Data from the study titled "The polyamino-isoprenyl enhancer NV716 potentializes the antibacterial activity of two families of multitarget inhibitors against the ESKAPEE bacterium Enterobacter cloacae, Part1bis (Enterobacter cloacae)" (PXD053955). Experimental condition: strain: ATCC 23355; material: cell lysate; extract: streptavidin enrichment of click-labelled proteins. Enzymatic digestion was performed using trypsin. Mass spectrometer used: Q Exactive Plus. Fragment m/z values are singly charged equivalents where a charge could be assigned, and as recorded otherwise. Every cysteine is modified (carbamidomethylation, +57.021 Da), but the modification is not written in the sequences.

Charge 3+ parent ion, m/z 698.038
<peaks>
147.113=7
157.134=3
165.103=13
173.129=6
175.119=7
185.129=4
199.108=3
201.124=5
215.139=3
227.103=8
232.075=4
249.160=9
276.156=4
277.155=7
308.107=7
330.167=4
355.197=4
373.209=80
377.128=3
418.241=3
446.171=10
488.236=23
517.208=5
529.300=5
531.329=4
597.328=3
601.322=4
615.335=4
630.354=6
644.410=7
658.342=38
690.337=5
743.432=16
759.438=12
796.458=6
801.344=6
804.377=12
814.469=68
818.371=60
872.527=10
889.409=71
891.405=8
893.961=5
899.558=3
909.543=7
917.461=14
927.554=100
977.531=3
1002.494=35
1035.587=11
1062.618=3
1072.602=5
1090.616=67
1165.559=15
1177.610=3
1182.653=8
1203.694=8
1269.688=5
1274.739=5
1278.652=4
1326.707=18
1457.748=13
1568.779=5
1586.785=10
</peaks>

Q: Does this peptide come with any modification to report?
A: No reportable modification.

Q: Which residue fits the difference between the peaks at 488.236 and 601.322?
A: The step is 113.086; leucine or isoleucine (L/I) has residue mass 113.084 and matches it.

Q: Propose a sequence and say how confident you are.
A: KATLDTLALYLACGIDPEK
How sure: 0.99

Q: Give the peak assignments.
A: 147.11 [y1] | 276.16 [y2] | 373.21 [y3] | 488.24 [y4] | 601.32 [y5] | 658.34 [y6] | 818.37 [y7] | 889.41 [y8] | 1002.49 [y9] | 1165.56 [y10] | 1278.65 [y11] | 529.30 [b5] | 743.43 [b7] | 814.47 [b8] | 927.55 [b9] | 1090.62 [b10] | 1203.69 [b11] | 1274.74 [b12] | 355.20 [y3-H2O] | 801.34 [y7-NH3] | 796.46 [b8-H2O] | 909.54 [b9-H2O] | 1072.60 [b10-H2O] | 899.56 [a9] | 1062.62 [a10] | 157.13 [LA-CO internal] | 185.13 [LA internal] | 199.11 [PE-CO internal] | 215.14 [TL internal] | 227.10 [PE internal] | 232.08 [AC internal] | 249.16 [LY-CO internal] | 277.16 [LY internal] | 330.17 [TLD internal] | 446.17 [CGID internal]

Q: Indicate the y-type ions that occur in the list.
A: y1, y2, y3, y4, y5, y6, y7, y8, y9, y10 and y11.

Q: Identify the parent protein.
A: Tryptophan--tRNA ligase (trpS, A0A4Q2E5H9), residues 58 to 76.